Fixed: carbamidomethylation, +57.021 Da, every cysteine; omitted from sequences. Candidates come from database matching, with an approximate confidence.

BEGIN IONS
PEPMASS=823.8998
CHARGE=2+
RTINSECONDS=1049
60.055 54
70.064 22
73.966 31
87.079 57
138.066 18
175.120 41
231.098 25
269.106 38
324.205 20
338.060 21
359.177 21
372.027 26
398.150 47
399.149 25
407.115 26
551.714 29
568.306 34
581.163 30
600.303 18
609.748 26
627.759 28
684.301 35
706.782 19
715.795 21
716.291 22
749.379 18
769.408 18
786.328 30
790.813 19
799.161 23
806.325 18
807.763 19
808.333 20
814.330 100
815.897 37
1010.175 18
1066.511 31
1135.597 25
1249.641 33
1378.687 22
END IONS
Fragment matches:
175.120 y1 +R
1135.597 y10
568.306 y10(2+)
1249.641 y11 +N
1378.687 y12 +E
269.106 b2 +MH
398.150 b3 +E
749.379 y13-H2O(2+)
70.064 imm P
Possible peptides:
- MHENPEAWAHGIVR (0.90)
Elemental formula: C72H107N23O20S
Monoisotopic mass: 1645.7783 Da
Precursor error: +4.1 ppm
Backbone bonds with an ion: 4 of 13
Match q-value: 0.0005
From protein: 5'-nucleotidase, cytosolic IB (NT5C1B, F7AJ59)
Position in protein: 207-220
Neutral mass: 1645.785 Da

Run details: The sample comes from Equus caballus. Sample details: material: spermatozoa; method: reversed-phase UHPLC, positive ESI, Q-TOF, auto MS/MS, label-free. Protease: trypsin. Precursor fragmentation: CID.